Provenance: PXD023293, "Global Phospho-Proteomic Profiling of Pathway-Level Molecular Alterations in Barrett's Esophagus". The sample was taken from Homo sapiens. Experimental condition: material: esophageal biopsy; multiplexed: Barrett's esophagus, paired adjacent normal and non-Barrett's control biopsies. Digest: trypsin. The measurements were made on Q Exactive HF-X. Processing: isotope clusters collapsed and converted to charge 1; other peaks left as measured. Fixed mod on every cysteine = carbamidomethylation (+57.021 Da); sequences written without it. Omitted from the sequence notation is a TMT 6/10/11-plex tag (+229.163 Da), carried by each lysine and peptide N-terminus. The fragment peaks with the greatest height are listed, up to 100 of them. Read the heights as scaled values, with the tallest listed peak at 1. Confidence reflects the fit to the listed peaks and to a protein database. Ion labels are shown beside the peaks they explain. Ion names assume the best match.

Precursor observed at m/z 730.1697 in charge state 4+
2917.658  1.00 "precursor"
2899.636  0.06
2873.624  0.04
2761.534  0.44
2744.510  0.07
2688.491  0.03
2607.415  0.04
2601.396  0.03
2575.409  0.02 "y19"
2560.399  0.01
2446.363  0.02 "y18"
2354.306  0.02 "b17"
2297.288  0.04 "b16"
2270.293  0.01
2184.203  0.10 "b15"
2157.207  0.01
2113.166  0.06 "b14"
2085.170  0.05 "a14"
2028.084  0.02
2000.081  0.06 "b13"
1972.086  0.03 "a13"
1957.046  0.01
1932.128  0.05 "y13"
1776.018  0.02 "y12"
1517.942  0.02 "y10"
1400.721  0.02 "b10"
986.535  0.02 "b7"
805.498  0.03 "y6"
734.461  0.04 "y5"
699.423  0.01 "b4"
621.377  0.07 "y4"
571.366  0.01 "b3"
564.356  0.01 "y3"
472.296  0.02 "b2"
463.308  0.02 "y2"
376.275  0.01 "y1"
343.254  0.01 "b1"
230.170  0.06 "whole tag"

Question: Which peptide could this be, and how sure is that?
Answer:
1. LEVQATDREENKQIALGTSK [99%]

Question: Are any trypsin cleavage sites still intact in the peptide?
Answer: 2, located after R8 and K12.

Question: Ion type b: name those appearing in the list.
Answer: b1, b2, b3, b4, b7, b10, b13, b14, b15, b16 and b17.

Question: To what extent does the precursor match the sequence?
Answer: The expected m/z is 730.1695, making the error +0.3 ppm.